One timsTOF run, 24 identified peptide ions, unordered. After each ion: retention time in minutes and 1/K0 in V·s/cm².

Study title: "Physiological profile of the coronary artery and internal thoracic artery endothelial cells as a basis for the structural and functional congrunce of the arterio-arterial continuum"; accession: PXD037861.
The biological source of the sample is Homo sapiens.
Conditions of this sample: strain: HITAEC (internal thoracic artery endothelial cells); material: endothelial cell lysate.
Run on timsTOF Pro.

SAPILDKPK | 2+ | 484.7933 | 9.8 min | 0.866
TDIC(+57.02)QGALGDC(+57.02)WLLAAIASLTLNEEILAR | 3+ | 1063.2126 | 47.6 min | 1.260
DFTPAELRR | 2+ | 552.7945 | 16.9 min | 0.903
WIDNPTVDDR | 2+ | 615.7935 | 17.5 min | 0.930
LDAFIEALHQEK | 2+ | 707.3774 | 25.2 min | 1.072
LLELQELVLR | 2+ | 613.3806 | 37.3 min | 0.944
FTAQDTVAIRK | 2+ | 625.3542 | 13.9 min | 0.981
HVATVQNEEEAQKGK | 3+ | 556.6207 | 7.0 min | 0.870
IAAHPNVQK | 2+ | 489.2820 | 7.3 min | 0.862
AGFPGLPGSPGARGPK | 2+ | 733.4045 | 23.3 min | 1.073
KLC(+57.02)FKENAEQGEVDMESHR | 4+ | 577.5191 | 15.2 min | 0.861
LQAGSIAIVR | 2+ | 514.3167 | 29.4 min | 0.871
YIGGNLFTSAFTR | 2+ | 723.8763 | 34.3 min | 1.063
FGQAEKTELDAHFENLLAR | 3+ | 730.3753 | 29.1 min | 1.043
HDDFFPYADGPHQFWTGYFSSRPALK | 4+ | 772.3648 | 35.4 min | 1.025
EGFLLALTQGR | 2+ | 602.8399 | 34.1 min | 0.919
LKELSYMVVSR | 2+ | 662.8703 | 21.0 min | 0.981
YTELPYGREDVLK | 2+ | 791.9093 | 21.3 min | 1.066
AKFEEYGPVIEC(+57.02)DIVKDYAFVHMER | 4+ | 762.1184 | 36.0 min | 0.998
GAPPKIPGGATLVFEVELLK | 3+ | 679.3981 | 39.7 min | 0.889
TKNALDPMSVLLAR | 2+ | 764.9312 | 32.4 min | 1.070
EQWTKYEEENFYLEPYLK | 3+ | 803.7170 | 33.5 min | 1.039
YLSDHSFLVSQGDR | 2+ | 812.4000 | 20.5 min | 1.077
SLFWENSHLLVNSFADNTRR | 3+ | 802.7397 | 33.6 min | 1.060